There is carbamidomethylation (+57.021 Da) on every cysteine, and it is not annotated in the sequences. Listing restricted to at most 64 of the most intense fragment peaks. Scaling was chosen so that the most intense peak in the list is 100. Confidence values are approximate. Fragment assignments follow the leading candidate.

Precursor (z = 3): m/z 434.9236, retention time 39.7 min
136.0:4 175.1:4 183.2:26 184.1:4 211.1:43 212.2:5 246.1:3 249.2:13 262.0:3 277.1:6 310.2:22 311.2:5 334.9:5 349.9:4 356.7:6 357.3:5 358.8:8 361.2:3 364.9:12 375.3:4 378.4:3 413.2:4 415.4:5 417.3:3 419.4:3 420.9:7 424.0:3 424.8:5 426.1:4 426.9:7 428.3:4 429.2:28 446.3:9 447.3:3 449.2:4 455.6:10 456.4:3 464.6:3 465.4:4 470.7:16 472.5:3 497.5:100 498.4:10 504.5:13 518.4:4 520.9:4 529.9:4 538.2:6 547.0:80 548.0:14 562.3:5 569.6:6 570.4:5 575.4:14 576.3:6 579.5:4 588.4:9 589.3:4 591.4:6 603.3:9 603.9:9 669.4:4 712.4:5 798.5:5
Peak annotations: 175.1 [y1], 375.3 [y3], 446.3 [y4], 575.4 [y5], 712.4 [y6], 356.7 [y6^2], 497.5 [y9^2], 547.0 [y10^2], 603.3 [y11^2], 211.1 [b2], 310.2 [b3], 591.4 [b6], 364.9 [b7^2], 428.3 [y4-H2O], 183.2 [a2], 447.3 [y4 M+1], 576.3 [y5 M+1]
Proposed peptide: PLVPAIHEALSR, high
PTMs: none
Calculated monoisotopic mass: 1301.7456 Da
Mass error: +2.6 ppm
Precursor neutral mass: 1301.749 Da
Order not shown by the fragments: P4-I6, L10-S11

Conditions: The sample was prepared from Cutibacterium granulosum DSM 20700. Protease for the digest: trypsin. Acquisition details: instrument Orbitrap Fusion Lumos, fragmentation CID. Expect fragment mass errors of up to 0.5 m/z.